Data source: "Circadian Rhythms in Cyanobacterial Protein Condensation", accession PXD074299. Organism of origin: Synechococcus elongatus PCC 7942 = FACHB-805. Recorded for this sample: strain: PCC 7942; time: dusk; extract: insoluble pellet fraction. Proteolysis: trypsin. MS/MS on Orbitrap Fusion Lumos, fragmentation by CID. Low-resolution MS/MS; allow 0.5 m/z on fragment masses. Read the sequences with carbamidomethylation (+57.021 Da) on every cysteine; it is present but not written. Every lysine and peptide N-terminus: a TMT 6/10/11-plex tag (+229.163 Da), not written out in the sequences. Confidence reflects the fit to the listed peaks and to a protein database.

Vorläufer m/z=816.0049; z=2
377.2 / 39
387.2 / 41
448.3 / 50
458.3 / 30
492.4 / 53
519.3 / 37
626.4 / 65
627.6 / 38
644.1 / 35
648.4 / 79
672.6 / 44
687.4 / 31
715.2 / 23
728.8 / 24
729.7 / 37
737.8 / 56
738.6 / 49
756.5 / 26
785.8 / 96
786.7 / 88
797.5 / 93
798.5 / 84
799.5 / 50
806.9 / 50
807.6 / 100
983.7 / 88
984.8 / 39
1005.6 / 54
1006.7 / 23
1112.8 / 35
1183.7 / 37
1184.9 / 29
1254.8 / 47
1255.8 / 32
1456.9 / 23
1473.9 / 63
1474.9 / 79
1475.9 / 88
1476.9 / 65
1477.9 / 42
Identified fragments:
  377.2 b1
  448.3 b2
  492.4 y7^2
  519.3 b3
  626.4 y6
  644.1 b8^2
  648.4 b4
  672.6 b9^2
  728.8 b10^2
  806.9 parent-H2O^2
  983.7 y7
  984.8 y7 13C
  1005.6 b5
  1006.7 b5 13C
  1112.8 y8
  1183.7 y9
  1184.9 y9 13C
  1254.8 y10
  1255.8 y10 13C
  1456.9 b10
Call: FAAEKPLAGIR
Posterior probability: 99%
Calculated monoisotopic mass: 1629.9972 Da
Error: -1.2 ppm
Cleavages seen: 8 of 10
Neutral mass: 1629.995 Da
Residues whose order the peaks leave open: P6-A8